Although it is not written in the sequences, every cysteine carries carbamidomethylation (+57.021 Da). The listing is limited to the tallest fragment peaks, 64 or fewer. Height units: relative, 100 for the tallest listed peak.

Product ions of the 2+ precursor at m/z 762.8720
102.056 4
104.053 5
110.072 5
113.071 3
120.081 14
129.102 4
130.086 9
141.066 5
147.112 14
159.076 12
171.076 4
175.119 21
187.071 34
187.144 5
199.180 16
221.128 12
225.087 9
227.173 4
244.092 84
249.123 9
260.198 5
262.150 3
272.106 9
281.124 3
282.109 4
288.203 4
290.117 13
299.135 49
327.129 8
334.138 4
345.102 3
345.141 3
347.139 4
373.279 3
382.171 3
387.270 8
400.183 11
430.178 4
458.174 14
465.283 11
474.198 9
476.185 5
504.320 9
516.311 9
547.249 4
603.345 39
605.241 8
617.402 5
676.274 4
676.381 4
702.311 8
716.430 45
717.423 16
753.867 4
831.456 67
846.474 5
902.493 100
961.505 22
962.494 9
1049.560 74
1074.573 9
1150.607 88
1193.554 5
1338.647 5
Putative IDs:
1. GEGMTFADISEVIR | 99%
Chemical formula: C65H105N17O23S; Theoretical neutral mass: 1523.7290 Da; Intensity explained: 69%; Bonds covered: 12 of 13; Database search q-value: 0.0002; Order not fixed by the main ion series: G1-E2
Peak annotations:
immonium E	102.056
immonium M	104.053
immonium F	120.081
a2	159.076
y1	175.119
b2	187.071
int. TF-CO	221.128
b3	244.092
int. TF	249.123
int. GMT-H2O	272.106
y2	288.203
int. GMT	290.117
int. FAD	334.138
y3	387.270
b5-H2O	458.174
b5	476.185
y4	516.311
y5	603.345
b6-H2O	605.241
b7-H2O	676.274
y6	716.430
prec-H2O^2+	753.867
y7	831.456
y8	902.493
y9	1049.560
y10	1150.607

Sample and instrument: Protease for the digest: trypsin. Which instrument and fragmentation? Q Exactive HF and HCD.